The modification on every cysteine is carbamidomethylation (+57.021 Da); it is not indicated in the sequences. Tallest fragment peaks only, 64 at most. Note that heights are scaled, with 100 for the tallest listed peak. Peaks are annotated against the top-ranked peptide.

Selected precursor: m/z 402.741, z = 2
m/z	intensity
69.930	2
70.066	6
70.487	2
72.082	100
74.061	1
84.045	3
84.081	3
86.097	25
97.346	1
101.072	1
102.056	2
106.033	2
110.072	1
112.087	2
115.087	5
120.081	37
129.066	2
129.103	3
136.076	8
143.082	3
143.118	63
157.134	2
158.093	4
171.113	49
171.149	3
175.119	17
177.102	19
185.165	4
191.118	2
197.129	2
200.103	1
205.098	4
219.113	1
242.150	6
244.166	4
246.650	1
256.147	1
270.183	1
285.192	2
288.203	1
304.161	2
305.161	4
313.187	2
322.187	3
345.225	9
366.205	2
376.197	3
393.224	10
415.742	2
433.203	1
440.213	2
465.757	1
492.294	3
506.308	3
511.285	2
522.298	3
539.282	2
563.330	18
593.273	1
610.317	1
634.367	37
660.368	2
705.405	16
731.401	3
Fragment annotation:
- immonium V, 72.082
- immonium L/I, 86.097
- int AG-CO, 101.072
- immonium R-NH3, 112.087
- int AA-CO, 115.087
- immonium F, 120.081
- int AG, 129.066
- int AA, 143.082
- a(2), 143.118
- y(1)-NH3, 158.093
- b(2), 171.113
- y(1), 175.119
- int AF-CO, 191.118
- int AAG, 200.103
- int AF, 219.113
- b(3), 242.150
- y(2)-NH3, 305.161
- int AAGL, 313.187
- y(2), 322.187
- y(3)-NH3, 376.197
- y(3), 393.224
- y(4), 506.308
- y(5), 563.330
- y(6), 634.367
- y(7), 705.405
ID: VAAGLAFR
Certainty: 99%
Monoisotopic mass: 803.4654 Da | Explained intensity: 79% | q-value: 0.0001 | Order not shown by the fragments: none

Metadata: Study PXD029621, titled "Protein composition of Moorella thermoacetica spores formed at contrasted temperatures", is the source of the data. The biological source of the sample is Moorella thermoacetica ATCC 39073. Spores lysed by bead beating, proteins given a short SDS-PAGE migration and in-gel trypsin digestion; nanoLC C18 75-min gradient on a Q Exactive Plus, data-dependent HCD, label-free spectral counting. Recorded for this sample: strain: ATCC 39073; material: spores; treatment: sporulation at 55 °C; medium: meat liver agar; extract: total spore protein extract. Cleaved with trypsin. Fragmentation was carried out by HCD, with Exactive Plus as the instrument.